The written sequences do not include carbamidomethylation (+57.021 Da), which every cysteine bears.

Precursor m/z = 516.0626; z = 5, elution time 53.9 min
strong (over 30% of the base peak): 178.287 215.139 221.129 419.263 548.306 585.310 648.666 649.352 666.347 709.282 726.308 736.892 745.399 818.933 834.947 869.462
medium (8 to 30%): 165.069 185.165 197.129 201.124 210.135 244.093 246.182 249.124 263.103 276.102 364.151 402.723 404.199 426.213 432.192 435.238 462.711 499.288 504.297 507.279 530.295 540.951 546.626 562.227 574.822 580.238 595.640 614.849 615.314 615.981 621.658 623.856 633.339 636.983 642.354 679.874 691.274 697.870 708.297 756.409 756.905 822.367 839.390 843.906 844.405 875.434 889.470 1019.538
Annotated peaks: {"y4+": 419.263, "y4++": 210.135, "y5+ +E": 548.306, "y6+ +T": 649.352, "y9+ +EQL": 1019.538, "y11++ +VK": 623.856, "y13++ +DQ": 745.399, "y14++ +F": 818.933, "y15++ +T": 869.462, "b6+": 726.308, "b7+ +L": 839.390, "b14++": 843.906, "y5-H2O+": 530.295, "y11-H2O++": 614.849, "y13-NH3++": 736.892, "b5-NH3+": 580.238, "b6-H2O+": 708.297, "b6-NH3+": 709.282, "b7-NH3+": 822.367, "int(TFD)": 364.151, "int(KEQL)": 499.288, "b14++ M+1": 844.405}
Leading candidate: QTHETELTFDQVKEQLTESGKK
Certainty: 90%
Modifications: none
Elemental formula: C110H178N30O41
Explained intensity: 43%
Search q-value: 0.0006
Neutral mass: 2575.277 Da
Residues the ladder does not order: Q1-E6, D10-Q11, V12-K13, Q15-L16, S19-K22

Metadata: Experimental condition: organism: Bacillus subtilis; material: purified RNA polymerase complex; genotype: RNAP from helD and rpoE (delta) deletion strain; treatment: none (RNAP alone); extract: unfractionated digest (10%). Enzymatic digestion was performed using trypsin. The measurements were made on Orbitrap Fusion Lumos.